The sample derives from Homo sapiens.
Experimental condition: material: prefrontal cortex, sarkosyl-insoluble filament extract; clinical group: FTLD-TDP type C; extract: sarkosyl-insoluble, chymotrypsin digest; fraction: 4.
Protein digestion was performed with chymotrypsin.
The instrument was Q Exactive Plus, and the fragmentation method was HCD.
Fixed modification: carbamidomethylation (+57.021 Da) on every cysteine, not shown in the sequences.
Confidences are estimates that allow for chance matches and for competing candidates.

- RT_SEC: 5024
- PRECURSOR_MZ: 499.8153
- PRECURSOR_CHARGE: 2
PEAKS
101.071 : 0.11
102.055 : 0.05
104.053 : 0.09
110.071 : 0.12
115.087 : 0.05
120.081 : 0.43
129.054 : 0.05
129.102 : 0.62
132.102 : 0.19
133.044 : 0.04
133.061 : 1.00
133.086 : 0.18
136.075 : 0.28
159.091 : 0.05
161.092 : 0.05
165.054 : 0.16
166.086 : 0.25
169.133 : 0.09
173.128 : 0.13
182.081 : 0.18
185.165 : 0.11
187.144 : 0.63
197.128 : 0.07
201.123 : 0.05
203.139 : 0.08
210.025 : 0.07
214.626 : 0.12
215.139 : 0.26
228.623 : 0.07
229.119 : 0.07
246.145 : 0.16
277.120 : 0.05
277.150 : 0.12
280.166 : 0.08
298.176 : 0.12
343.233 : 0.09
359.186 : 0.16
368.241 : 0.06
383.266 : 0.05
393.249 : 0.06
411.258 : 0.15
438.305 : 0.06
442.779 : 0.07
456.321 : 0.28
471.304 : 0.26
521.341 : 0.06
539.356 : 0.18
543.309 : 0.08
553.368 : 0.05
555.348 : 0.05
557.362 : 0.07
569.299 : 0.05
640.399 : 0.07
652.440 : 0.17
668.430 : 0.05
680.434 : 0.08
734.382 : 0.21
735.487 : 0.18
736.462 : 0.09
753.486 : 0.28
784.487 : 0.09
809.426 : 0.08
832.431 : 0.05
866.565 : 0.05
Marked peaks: {"y(1)": 133.061, "y(2)": 246.145, "y(5)": 543.309, "y(7)": 784.487, "b(2)": 215.139, "b(3)": 343.233, "b(4)": 456.321, "b(5)": 553.368, "b(6)": 652.440, "b(7)": 753.486, "b(8)": 866.565, "y(2)-NH3": 229.119, "b(2)-H2O": 197.128, "b(4)-H2O": 438.305, "b(7)-H2O": 735.487, "b(7)-NH3": 736.462, "b(7)-H2O++": 368.241, "a(2)": 187.144, "int PVT-H2O": 280.166, "int PVT": 298.176, "int LPVT": 411.258}
Candidate sequences:
1) TLKLPVTIN (prob. 99%)
Modifications: none; Formula: C46H83N11O13; Calculated mass: 997.6172 Da; Mass error: -1.1 ppm; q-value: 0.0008; Protein: AP-2 complex subunit alpha-1 (AP2A1, O95782); Protein's organism: Homo sapiens